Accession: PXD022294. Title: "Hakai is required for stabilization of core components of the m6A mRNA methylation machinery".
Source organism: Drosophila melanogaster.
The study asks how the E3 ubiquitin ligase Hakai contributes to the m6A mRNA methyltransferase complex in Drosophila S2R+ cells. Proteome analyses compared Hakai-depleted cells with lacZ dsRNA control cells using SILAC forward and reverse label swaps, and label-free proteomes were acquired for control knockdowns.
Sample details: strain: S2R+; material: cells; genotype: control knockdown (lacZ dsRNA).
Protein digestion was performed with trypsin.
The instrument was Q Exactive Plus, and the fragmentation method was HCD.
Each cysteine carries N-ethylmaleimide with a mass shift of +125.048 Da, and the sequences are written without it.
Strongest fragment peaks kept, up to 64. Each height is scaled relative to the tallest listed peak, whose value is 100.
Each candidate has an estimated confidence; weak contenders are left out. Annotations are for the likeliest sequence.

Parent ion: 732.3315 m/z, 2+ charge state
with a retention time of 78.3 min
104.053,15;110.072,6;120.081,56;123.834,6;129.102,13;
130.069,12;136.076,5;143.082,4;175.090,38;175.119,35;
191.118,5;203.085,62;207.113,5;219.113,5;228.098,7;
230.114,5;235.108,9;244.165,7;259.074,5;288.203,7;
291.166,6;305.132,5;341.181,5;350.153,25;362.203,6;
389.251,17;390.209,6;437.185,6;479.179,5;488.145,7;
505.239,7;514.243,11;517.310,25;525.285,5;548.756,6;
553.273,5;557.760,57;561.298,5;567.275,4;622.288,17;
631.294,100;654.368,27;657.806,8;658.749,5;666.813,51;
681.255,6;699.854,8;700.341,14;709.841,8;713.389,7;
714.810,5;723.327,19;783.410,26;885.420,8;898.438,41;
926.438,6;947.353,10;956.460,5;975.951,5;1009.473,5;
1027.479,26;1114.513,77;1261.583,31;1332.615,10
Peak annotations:
m/z 175.119: y1 +R
m/z 288.203: y2 +L
m/z 389.251: y3 +T
m/z 517.310: y4 +Q
m/z 654.368: y5 +H
m/z 783.410: y6 +E
m/z 898.438: y7 +D
m/z 1027.479: y8 +E
m/z 514.243: y8²⁺
m/z 1114.513: y9 +S
m/z 557.760: y9²⁺
m/z 1261.583: y10 +F
m/z 631.294: y10²⁺
m/z 1332.615: y11 +A
m/z 666.813: y11²⁺
m/z 203.085: b2 +MA
m/z 350.153: b3 +F
m/z 437.185: b4 +S
m/z 681.255: b6 +ED
m/z 947.353: b8 +EH
m/z 1009.473: y8-H2O
m/z 505.239: y8-H2O²⁺
m/z 548.756: y9-H2O²⁺
m/z 622.288: y10-H2O²⁺
m/z 657.806: y11-H2O²⁺
m/z 175.090: a2
m/z 723.327: prec-H2O²⁺
m/z 191.118: AF-CO internal
m/z 207.113: FS-CO internal
m/z 219.113: AF internal
m/z 230.114: QT internal
m/z 235.108: FS internal
m/z 479.179: FSED internal
m/z 104.053: imm(M)
m/z 110.072: imm(H)
m/z 120.081: imm(F)
ID: MAFSEDEHQTLR [firm, 99%]
PTMs: none
Elemental formula: C61H94N18O22S
Calculated monoisotopic mass: 1462.6511 Da
Mass error: -1.8 ppm
Cleavages seen: 11 of 11
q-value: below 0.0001
Species: Drosophila melanogaster
Precursor neutral mass: 1462.648 Da
Residues whose order the peaks leave open: none